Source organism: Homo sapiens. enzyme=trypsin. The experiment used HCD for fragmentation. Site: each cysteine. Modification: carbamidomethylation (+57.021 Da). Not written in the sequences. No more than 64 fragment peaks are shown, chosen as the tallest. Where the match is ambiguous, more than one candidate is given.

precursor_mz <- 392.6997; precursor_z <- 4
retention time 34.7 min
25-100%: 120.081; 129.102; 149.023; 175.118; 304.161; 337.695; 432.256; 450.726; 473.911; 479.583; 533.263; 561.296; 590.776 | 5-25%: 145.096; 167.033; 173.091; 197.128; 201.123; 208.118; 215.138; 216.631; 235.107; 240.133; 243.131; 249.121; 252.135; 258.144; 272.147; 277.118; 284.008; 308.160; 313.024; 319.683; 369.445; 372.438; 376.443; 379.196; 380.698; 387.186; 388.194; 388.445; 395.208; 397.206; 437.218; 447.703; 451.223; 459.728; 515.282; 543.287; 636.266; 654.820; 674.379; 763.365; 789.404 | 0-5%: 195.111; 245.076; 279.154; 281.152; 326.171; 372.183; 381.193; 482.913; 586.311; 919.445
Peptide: MKKN(+0.98)FEDLEKER (0.99)
Modifications: deamidation on N4; Calculated mass: 1566.7712 Da; Precursor error: -1.0 ppm; Share of listed intensity explained: 62%; Species: Homo sapiens; Observed mass: 1566.770 Da; Residues whose order the peaks leave open: none
Peaks accounted for:
y3 432.256
y2 304.161
y11^3+ 479.583
y4 561.296
Imm-F 120.081
y9^2+ 590.776
y8^2+ 533.263
y1 175.118
y7-H2O^2+ 450.726
y5^2+ 337.695
y6^2+ 395.208
b7^2+ 447.703
internal EKE 387.186
y6 789.404
y10^2+ 654.820
b4^2+ 252.135
y4-H2O 543.287
y4-H2O^2+ 272.147
y5 674.379
internal FE-CO 249.121
y3^2+ 216.631
y3-NH3^2+ 208.118
y7^2+ 459.728
internal FE 277.118
internal EK-H2O 240.133
b4-H2O^2+ 243.131
precursor-NH3^4+ 388.445
precursor-H2O^4+ 388.194
internal EK 258.144
y4^2+ 281.152
internal ED 245.076